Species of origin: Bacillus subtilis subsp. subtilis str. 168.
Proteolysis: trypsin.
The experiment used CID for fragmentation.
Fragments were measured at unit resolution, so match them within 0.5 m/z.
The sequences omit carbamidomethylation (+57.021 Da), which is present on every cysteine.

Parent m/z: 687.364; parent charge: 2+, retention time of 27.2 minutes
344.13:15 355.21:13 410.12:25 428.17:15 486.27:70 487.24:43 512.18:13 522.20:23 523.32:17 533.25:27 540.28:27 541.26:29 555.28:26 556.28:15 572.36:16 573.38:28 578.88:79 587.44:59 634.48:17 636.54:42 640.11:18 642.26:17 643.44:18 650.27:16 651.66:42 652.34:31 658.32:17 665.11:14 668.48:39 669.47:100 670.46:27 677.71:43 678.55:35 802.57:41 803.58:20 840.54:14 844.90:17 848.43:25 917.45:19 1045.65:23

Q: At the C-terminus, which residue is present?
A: That is lysine (K).

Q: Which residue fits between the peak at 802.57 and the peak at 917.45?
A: The gap comes to 114.88. The residue that fits is aspartate (D), residue mass 115.03.

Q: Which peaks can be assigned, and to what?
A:
- 533.25: y4
- 802.57: y6
- 917.45: y7
- 1045.65: y9
- 587.44: y10(2+)
- 651.66: y11(2+)
- 572.36: b6
- 555.28: b6-NH3
- 803.58: y6 13C

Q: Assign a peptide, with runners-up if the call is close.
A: AEQGADLRICLK
Estimated confidence: 99%

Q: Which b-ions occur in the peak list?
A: b6.

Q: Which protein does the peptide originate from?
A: Anti-sigma-B factor antagonist (rsbV, P17903), residues 38 to 49.